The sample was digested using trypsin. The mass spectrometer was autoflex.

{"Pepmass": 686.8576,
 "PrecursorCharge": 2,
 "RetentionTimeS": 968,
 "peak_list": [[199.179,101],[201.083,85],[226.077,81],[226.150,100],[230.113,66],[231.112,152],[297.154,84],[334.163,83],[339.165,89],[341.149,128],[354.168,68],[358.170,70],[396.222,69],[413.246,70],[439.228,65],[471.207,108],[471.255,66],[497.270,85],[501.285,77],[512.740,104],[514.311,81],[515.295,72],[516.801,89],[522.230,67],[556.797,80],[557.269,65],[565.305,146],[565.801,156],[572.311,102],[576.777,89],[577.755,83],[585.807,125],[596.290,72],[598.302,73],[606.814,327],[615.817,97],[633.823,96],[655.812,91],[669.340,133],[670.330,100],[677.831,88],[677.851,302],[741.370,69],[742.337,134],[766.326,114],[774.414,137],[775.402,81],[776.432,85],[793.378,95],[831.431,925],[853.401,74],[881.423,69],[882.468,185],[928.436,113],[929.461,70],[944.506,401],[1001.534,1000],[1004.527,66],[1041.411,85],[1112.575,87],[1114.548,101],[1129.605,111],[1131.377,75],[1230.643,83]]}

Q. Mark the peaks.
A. 230.113 [int TQ] | 358.170 [int ATQG] | 556.797 [y_11-NH3++] | 565.305 [y_11++] | 606.814 [y_12-H2O++] | 615.817 [y_12++] | 677.851 [parent-H2O++] | 774.414 [y_7] | 831.431 [y_8] | 928.436 [b_10] | 944.506 [y_9] | 1001.534 [y_10] | 1112.575 [y_11-NH3] | 1129.605 [y_11] | 1230.643 [y_12]

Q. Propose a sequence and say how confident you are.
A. AATQGLGSNQNALK
How sure: confident, 99%

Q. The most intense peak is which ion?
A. The signal at m/z 1001.534 is annotated y_10: the last 10 residues (GLGSNQNALK), charge 1+.